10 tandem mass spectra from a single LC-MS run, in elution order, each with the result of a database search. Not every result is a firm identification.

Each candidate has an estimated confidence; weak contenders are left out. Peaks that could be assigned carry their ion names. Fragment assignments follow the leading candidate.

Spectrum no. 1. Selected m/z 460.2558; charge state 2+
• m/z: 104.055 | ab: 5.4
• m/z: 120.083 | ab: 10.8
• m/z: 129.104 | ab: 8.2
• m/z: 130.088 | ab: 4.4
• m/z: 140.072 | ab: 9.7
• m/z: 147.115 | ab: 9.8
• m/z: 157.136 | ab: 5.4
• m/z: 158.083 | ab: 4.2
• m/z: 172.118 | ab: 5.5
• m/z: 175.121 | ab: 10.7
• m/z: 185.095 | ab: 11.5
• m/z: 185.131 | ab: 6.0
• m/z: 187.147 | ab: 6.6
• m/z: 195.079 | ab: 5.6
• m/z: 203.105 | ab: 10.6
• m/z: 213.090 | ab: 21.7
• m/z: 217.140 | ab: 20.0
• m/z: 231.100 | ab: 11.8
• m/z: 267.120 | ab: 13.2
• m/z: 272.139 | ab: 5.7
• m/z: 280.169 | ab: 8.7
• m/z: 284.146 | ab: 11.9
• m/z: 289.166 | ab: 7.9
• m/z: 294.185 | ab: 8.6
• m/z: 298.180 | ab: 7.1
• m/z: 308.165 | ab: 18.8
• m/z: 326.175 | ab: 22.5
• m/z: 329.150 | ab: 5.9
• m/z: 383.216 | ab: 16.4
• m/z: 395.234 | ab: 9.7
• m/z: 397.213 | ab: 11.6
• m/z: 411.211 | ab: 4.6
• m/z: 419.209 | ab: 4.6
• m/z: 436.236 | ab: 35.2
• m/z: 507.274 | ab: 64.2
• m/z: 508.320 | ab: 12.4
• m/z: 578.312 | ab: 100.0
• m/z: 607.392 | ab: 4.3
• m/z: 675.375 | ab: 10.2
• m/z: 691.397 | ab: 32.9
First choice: no reliable match
Neutral mass: 918.497 Da

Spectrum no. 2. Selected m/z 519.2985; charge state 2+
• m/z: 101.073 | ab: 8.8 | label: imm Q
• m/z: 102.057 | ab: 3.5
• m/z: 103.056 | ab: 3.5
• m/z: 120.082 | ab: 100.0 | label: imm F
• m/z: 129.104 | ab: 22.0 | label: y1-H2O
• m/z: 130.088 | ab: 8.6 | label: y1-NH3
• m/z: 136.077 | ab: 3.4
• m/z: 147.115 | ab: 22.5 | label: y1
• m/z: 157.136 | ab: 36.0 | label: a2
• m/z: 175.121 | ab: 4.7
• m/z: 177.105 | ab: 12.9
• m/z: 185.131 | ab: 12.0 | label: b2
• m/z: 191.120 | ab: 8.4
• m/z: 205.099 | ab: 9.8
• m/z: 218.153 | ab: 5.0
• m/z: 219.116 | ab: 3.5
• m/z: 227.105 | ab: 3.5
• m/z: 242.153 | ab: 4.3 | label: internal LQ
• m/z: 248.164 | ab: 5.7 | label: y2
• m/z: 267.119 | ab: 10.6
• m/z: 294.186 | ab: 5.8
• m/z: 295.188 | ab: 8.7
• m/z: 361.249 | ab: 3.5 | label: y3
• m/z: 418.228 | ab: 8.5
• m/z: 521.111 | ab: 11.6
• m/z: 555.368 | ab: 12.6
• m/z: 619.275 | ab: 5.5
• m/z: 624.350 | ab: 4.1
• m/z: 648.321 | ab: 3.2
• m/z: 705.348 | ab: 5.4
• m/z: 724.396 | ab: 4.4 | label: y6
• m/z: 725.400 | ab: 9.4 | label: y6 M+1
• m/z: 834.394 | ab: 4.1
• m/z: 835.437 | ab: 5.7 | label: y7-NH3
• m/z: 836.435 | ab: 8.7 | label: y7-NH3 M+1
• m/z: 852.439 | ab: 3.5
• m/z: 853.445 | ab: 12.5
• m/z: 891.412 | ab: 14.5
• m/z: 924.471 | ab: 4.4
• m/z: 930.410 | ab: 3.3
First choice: ALQTFDLTK isolated at M+1 (prob. 0.90); or ALQ(deam)TFDLTK (prob. 0.10)
The extra dalton could be deamidation or an isotope peak.
Share of listed intensity explained: 59%; Bond coverage: 5 of 8; Neutral mass: 1036.582 Da (M+1 peak)

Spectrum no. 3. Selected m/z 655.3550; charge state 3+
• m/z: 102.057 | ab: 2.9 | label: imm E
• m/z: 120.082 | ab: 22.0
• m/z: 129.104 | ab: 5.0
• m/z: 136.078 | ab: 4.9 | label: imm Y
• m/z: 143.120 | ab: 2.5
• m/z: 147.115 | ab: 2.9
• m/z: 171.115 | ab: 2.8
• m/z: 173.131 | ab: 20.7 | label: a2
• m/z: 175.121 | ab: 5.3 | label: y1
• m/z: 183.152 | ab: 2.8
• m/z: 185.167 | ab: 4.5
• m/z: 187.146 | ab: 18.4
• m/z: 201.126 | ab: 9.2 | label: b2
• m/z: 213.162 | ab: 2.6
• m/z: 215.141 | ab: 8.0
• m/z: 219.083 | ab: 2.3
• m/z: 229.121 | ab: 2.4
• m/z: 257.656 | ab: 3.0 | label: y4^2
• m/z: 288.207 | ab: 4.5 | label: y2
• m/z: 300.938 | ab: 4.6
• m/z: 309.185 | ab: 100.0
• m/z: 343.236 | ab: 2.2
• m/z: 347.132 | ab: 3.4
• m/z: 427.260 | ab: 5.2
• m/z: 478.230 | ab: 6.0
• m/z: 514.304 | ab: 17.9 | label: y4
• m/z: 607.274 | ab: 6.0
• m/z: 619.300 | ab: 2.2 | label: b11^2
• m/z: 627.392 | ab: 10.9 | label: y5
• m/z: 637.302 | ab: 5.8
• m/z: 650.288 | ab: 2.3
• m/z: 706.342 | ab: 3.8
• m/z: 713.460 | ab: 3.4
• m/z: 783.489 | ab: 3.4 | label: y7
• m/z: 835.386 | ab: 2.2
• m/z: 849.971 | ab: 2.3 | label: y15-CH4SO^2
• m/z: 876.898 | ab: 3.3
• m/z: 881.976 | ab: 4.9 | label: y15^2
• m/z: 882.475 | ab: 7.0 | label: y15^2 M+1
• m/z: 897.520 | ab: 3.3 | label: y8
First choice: TVAM(ox)INKYENGVIPELR isolated at M+1 (prob. 0.80); or TVAM(ox)IN(deam)KYENGVIPELR (prob. 0.05)
The extra dalton could be deamidation or an isotope peak.
Neutral mass: 1963.043 Da (M+1 peak)

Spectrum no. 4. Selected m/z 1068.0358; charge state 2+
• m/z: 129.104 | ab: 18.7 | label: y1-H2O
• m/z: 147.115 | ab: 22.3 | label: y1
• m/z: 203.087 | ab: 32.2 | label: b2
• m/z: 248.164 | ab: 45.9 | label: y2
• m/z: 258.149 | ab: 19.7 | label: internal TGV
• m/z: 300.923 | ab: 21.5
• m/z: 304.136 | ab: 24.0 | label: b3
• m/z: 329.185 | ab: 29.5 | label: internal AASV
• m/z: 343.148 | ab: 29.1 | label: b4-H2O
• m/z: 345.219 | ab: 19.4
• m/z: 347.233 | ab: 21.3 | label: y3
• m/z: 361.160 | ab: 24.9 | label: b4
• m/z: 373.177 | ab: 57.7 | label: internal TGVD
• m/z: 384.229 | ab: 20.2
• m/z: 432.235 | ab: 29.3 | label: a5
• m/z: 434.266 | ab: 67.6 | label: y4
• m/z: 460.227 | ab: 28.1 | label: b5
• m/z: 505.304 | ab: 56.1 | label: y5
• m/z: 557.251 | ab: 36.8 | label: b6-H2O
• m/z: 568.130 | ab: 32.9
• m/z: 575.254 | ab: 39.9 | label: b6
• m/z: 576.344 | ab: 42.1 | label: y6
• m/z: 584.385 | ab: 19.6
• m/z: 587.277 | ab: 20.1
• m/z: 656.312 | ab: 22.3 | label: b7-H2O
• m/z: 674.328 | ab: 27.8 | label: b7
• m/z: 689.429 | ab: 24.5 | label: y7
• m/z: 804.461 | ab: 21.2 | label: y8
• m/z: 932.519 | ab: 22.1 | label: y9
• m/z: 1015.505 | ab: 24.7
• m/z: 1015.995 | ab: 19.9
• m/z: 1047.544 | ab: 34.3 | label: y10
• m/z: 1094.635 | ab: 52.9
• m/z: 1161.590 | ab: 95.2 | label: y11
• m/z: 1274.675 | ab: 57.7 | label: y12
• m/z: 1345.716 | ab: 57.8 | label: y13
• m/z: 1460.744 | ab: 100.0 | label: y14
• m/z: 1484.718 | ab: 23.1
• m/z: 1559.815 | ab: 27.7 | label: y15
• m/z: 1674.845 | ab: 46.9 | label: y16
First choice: AMTGVDVDALNDQDLAASVTK isolated at M+1 (prob. 0.99)
Share of listed intensity explained: 82%; Bond coverage: 19 of 20; Neutral mass: 2134.057 Da (M+1 peak)

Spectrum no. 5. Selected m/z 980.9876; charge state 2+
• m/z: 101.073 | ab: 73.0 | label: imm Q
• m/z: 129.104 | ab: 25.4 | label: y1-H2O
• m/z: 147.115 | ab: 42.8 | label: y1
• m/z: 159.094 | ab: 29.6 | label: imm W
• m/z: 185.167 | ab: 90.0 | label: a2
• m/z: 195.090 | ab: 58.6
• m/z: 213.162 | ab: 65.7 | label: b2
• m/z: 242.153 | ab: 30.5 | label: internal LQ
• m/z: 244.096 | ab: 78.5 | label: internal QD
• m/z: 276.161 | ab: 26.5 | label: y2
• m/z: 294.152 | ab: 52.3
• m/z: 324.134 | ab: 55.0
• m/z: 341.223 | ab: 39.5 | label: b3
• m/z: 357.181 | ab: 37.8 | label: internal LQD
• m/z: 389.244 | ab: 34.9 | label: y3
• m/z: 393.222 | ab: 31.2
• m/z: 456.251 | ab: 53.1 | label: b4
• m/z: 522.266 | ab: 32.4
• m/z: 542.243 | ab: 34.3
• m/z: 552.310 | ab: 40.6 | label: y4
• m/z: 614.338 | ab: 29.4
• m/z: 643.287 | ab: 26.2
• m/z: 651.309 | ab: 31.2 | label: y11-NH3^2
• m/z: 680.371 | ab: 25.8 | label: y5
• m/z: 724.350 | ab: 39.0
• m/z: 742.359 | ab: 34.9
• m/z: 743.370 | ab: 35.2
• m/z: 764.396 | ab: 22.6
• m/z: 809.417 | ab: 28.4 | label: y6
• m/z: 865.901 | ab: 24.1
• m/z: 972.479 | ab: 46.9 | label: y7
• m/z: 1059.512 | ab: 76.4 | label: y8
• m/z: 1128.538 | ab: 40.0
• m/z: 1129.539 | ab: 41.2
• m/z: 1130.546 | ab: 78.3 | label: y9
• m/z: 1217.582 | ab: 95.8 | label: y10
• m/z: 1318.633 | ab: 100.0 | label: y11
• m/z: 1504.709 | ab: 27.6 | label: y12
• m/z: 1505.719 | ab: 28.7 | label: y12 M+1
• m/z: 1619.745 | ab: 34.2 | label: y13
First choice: VLQDWTSASYEQYLEK isolated at M+1 (prob. 0.99)
Share of listed intensity explained: 69%; Bond coverage: 14 of 15; Neutral mass: 1959.961 Da (M+1 peak)

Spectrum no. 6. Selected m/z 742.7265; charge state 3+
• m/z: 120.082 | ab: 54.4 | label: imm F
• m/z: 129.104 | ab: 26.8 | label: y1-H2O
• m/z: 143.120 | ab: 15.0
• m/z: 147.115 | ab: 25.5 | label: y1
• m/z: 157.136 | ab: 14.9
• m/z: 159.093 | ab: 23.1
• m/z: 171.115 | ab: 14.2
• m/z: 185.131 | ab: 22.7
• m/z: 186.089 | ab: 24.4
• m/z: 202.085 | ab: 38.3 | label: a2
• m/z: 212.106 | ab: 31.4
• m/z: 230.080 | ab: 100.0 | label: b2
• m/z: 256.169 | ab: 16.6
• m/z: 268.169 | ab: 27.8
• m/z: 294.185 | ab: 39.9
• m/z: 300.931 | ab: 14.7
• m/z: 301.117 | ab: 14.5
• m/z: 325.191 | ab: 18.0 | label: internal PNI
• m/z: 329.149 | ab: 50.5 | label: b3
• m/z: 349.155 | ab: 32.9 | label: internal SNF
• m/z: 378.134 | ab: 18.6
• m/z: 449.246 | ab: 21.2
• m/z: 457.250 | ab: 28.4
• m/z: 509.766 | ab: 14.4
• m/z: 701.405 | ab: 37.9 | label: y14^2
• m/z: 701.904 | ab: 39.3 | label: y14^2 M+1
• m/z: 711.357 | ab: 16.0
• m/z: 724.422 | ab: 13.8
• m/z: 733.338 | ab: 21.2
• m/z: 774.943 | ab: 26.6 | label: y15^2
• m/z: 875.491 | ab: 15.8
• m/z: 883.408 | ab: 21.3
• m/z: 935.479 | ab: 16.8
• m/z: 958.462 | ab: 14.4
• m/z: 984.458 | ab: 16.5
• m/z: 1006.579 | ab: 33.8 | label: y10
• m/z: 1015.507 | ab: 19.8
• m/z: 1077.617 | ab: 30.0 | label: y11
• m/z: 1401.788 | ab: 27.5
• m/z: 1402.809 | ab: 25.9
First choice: NDVSNFFPNIAGATAVANFKK isolated at M+1 (prob. 0.85)
Share of listed intensity explained: 48%; Bond coverage: 7 of 20; Neutral mass: 2225.158 Da (M+1 peak)

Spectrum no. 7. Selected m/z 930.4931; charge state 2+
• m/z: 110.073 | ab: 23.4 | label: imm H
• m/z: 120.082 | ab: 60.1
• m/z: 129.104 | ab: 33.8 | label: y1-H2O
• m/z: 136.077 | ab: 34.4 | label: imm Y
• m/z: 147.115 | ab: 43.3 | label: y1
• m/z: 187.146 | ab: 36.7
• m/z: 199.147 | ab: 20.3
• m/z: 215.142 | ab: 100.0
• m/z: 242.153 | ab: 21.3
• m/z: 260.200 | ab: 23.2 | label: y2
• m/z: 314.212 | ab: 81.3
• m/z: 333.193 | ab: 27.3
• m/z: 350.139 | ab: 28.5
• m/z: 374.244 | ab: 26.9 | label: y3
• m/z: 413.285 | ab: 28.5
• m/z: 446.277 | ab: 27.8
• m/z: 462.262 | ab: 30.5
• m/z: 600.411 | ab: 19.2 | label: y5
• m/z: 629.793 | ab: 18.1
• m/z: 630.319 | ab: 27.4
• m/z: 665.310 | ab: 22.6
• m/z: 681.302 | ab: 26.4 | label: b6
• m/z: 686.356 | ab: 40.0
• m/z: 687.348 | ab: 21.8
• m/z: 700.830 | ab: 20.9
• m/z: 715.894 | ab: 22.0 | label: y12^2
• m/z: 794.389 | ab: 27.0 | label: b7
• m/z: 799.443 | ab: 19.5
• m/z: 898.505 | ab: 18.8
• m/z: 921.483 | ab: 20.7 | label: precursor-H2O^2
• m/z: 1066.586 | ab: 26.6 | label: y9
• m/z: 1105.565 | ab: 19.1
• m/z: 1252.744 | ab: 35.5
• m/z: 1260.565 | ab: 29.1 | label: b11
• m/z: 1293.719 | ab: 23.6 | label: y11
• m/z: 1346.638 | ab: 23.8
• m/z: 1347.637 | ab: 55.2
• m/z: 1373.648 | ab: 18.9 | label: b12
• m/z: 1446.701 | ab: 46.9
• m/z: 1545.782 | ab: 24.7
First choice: NSLS(fo)HNLSTYDLLNIK (prob. 0.40); or NS(fo)LSHNLSTYDLLNIK (prob. 0.40); or (fo)-NSLSHNLSTYDLLNIK (prob. 0.05)
The fragments leave the site open.
Neutral mass: 1858.972 Da

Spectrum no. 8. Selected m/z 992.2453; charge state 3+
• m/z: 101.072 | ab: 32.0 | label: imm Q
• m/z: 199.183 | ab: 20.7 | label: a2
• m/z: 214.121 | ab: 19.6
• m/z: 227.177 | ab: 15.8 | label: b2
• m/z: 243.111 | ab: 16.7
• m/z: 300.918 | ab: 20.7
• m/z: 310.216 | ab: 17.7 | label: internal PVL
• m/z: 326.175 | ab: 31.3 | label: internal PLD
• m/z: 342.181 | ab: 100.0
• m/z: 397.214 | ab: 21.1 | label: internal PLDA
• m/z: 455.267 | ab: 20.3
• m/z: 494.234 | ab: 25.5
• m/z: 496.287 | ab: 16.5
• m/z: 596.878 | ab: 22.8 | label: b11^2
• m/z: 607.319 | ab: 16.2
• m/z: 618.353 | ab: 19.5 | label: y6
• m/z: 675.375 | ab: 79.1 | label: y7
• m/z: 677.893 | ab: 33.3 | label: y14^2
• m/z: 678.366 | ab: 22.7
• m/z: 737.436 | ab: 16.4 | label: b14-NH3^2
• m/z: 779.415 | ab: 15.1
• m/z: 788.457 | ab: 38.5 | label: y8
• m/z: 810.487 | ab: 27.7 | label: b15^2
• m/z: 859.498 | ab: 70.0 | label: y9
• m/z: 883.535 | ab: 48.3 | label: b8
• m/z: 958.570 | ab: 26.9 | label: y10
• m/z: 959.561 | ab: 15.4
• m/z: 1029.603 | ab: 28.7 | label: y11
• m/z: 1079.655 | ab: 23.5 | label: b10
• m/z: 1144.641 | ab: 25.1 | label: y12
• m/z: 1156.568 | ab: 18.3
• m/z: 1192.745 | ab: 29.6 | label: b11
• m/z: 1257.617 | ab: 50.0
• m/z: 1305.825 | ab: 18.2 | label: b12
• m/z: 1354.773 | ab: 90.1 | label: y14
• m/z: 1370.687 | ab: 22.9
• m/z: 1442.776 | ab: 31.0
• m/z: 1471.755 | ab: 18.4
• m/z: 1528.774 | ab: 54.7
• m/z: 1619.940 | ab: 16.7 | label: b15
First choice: IIQEATKVPVLIANEPLDAVAIGTGEALK isolated at M+1 (prob. 0.90)
Share of listed intensity explained: 61%; Bond coverage: 13 of 28; Neutral mass: 2973.714 Da (M+1 peak)

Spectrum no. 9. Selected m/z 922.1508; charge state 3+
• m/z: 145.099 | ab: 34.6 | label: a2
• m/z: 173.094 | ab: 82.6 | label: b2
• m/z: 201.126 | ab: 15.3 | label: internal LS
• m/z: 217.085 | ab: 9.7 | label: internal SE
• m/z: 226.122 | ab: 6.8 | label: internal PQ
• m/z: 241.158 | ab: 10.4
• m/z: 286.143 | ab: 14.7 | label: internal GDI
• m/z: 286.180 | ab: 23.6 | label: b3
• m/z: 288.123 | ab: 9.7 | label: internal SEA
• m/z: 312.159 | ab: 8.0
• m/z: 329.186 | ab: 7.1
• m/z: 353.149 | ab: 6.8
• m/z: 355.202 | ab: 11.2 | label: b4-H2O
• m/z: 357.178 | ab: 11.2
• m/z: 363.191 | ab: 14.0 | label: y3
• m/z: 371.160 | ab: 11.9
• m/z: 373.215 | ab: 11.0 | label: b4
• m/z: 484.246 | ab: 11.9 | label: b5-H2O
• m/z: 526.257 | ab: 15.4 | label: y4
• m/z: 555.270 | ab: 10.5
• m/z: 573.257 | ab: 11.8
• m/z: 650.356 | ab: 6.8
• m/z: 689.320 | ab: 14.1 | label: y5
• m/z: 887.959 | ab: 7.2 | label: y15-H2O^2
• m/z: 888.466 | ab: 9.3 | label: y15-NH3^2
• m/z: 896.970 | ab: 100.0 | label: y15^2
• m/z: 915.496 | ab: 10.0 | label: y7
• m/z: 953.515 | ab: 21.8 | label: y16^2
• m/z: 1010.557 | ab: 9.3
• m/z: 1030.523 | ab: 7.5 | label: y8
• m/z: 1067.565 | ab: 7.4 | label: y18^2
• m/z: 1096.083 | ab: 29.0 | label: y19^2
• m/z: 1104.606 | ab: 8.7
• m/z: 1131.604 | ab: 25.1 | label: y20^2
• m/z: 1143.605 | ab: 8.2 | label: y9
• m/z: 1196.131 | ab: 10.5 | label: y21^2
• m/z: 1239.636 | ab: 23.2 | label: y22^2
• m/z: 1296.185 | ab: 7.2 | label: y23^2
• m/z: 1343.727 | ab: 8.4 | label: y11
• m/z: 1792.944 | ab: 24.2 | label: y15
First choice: TALSEAGDIIPQSHSIIDLLYYTDK isolated at M+1 (prob. 0.99)
Share of listed intensity explained: 85%; Bond coverage: 15 of 24; Neutral mass: 2763.431 Da (M+1 peak)

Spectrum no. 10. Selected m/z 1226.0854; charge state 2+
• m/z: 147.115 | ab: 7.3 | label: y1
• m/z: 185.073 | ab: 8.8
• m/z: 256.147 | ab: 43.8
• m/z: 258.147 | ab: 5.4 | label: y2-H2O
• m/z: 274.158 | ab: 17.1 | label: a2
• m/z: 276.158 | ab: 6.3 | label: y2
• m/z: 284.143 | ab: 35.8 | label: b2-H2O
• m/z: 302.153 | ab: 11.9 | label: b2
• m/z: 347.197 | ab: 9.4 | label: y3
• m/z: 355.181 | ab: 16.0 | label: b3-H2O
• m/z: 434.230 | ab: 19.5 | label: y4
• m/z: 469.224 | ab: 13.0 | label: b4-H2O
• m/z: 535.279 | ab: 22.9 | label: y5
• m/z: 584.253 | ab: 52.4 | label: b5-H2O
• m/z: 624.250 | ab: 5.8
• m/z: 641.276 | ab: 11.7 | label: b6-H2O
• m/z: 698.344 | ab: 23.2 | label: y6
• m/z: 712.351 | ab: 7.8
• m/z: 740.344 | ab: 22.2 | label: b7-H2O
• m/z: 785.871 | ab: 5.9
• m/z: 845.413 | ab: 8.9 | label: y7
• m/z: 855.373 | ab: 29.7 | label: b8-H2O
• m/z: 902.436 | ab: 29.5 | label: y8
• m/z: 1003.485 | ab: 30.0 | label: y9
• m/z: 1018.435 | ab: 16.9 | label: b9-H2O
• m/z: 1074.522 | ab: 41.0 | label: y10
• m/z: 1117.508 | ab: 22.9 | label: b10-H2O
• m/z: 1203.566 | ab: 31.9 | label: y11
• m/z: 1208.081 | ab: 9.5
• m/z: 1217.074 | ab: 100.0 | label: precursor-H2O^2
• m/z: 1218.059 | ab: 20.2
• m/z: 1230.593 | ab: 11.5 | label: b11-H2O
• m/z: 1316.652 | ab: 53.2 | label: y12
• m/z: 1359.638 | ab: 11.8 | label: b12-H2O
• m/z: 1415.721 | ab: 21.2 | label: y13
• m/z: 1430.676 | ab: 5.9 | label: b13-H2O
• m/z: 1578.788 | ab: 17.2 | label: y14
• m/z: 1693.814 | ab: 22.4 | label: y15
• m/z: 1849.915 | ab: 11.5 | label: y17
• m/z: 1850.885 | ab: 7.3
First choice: W(ox)VANDGVDYVLEATGFYTSAEK (prob. 0.75)
Neutral mass: 2450.156 Da

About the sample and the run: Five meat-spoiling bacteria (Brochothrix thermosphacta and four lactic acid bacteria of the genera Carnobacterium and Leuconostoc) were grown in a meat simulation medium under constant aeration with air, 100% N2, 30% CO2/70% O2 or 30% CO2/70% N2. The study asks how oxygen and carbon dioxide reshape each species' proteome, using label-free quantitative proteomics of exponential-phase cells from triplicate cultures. Experimental condition: material: bacterial cells; medium: meat simulation medium; time: exponential growth phase. Enzyme used for proteolysis: trypsin. Instrument: Q Exactive HF-X, HCD.